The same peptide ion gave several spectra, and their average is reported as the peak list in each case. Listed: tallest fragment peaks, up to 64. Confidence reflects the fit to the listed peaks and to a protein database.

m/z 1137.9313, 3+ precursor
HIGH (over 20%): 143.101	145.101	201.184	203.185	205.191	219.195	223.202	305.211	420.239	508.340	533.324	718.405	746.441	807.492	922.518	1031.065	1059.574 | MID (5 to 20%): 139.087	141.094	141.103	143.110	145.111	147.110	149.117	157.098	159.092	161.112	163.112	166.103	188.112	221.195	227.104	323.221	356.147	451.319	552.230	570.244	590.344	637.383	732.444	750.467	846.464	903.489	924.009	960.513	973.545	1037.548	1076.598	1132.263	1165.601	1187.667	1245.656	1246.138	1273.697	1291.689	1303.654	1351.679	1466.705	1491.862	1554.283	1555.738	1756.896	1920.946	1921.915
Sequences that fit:
#1 (itraq8)-DLGQQGGVK(itraq8)PEEVDWQDN(deam)GLEGK(itraq8) (confidence 0.99)
PTMs: an iTRAQ 8-plex tag on the N-terminus, an iTRAQ 8-plex tag on K9, deamidation on N18 and an iTRAQ 8-plex tag on K23
Chemical formula: C127[13C]21H235N38[15N]3O50
Monoisotopic mass: 3410.7722 Da
Explained intensity: 53%
Bonds covered: 20 of 22
Protein match: Respiratory nitrate reductase 1 alpha chain (narG, P09152)
Position in protein: 743-765
Protein's organism: Escherichia coli
Stretches of unproven order: P10-E12
Identified fragments: y1 +K(itraq8) 451.319; y2 +G 508.340; y3 +E 637.383; y4 +L 750.467; y5 +G 807.492; y6 +N(deam) 922.518; y7 +D 1037.548; y8 +Q 1165.601; y9 +W 1351.679; y10 +D 1466.705; b1 +(itraq8)-D 420.239; b2 +L 533.324; b3 +G 590.344; b4 +Q 718.405; b5 +Q 846.464; b6 +G 903.489; b7 +G 960.513; b8 +V 1059.574; b9 +K(itraq8) 1491.862; b9 2+ 746.441; b12 2+ +PEE 924.009; b13 2+ +V 973.545; b14 2+ +D 1031.065; y17-H2O 2+ 1246.138; prec-NH3 3+ 1132.263; int(GV) 157.098; int(PE) 227.104; int(PEE) 356.147; int(PEEVD) 570.244; immonium W 159.092; cleaved tag 305.211

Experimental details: Sample source (organism): Escherichia coli. The peptide ions were fragmented by HCD.